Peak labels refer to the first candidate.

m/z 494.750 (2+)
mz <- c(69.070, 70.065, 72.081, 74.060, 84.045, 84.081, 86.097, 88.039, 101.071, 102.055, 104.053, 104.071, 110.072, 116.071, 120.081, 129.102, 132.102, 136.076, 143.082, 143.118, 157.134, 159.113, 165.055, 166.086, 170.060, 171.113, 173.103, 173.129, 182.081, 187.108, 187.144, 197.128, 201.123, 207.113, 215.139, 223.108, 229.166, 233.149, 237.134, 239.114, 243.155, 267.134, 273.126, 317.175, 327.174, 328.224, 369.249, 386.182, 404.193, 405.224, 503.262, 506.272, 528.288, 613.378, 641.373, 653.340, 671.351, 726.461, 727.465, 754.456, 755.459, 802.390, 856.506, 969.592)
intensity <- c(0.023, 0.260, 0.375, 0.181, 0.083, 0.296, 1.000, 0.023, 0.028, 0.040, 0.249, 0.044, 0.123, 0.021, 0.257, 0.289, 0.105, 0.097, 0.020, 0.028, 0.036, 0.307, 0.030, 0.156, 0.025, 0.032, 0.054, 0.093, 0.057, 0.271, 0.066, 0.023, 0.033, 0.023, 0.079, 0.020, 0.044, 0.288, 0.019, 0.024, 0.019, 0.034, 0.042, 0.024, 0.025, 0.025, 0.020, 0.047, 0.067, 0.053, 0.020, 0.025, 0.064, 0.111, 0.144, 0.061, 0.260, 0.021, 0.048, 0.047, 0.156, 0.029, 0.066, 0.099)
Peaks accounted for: 166.086: y1 | 267.134: y2 | 404.193: y3 | 503.262: y4 | 671.351: y6 | 802.390: y7 | 187.108: b2 | 386.182: y3-H2O | 653.340: y6-H2O | 327.174: y6-H2O++ | 159.113: a2 | 405.224: PAVH internal | 506.272: PAVHT internal | 70.065: imm P | 72.081: imm V | 74.060: imm T | 104.053: imm M | 110.072: imm H | 120.081: imm F
Putative IDs:
#1 SVMPAVHTF (prob. 0.99)
PTMs: none | Chemical formula: C45H69N11O12S | Share of listed intensity explained: 42% | Organism: Homo sapiens | Measured neutral mass: 987.485 Da | Stretches of unproven order: S1-V2, P4-A5

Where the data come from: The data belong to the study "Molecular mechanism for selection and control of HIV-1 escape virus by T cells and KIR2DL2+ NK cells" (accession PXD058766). The study covers Homo sapiens and Human immunodeficiency virus 1. Sample details: strain: CD4.221-C*12:02; material: B lymphoblastoid cells; treatment: HIV-1 NL4-3 PolV472A infection; genotype: virus Pol V472A mutant; time: 3 days post infection; extract: HLA class I peptides (W6/32 immunoprecipitation); fraction: even fraction pool. Take into account that no protease digestion was applied to these peptides. Run on Q Exactive HF.